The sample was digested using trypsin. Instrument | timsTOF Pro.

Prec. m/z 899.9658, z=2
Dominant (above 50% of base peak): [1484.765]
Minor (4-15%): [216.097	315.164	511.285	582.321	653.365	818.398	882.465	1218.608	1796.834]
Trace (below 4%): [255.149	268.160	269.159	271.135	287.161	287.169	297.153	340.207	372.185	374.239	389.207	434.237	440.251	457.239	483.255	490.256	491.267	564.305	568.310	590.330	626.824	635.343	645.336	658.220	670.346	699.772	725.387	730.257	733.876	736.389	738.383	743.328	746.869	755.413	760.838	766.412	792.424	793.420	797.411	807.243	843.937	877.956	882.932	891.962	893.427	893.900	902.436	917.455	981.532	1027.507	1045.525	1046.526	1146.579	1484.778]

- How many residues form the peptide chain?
  Peptide length = 18 residues.

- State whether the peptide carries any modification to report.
  No modifications to list.

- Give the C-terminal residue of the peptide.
  Lysine (K)

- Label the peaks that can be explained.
    216.10 b2
  287.17 a3
  297.15 b3-H2O
  315.16 b3
  372.19 y3-NH3
  440.25 int(PVAAT)
  490.26 y4
  511.29 b5
  564.31 b6-H2O
  582.32 b6
  635.34 b7-H2O
  653.37 b7
  733.88 y15-H2O²⁺
  736.39 b8-H2O
  792.42 y16²⁺
  793.42 b9-H2O
  818.40 y7
  882.47 b10
  917.46 y8
  981.53 b11
  1027.51 y10-H2O
  1045.53 y10
  1146.58 y11
  1484.77 y15

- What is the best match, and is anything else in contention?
  NTVPVAATGAVNDVTNQK (99%)

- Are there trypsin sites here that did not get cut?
  Zero.

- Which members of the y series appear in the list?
  y4, y7, y8, y10, y11, y15 and y16.

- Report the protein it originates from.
  Myosin-3 (MYO3, P36006), residues 1185 to 1202.